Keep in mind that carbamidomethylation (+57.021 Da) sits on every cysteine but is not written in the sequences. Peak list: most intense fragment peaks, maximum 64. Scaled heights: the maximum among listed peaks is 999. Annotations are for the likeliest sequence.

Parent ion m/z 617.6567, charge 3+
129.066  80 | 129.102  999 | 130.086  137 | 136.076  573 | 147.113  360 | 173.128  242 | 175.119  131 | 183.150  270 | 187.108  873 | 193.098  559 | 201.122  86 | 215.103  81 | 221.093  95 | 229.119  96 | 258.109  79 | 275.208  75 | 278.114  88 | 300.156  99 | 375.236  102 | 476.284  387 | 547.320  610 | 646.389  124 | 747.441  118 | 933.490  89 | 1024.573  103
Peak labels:
547.32	y(5)
136.08	immonium Y
193.10	a(2)
476.28	y(4)
173.13	internal TV-28
175.12	y(1)
646.39	y(6)
747.44	y(7)
375.24	y(3)
300.16	internal AEV
229.12	internal EV
221.09	b(2)
278.11	b(3)
201.12	internal TV
129.07	internal GA
258.11	internal GAE
Ranked matches:
1. GYGAEVVLEGETVATSLR - 0.99
Formula: C80H131N21O29 | Calculated mass: 1849.9422 Da | Precursor error: +3.3 ppm | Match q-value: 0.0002 | Observed mass: 1849.948 Da | Residues whose order the peaks leave open: G1-Y2, A4-E11, S16-L17

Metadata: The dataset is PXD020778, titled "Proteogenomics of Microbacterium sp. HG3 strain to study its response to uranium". Source species: Microbacterium sp. Recorded for this sample: strain: HG3. Enzyme: trypsin. Spectra from Q Exactive HF.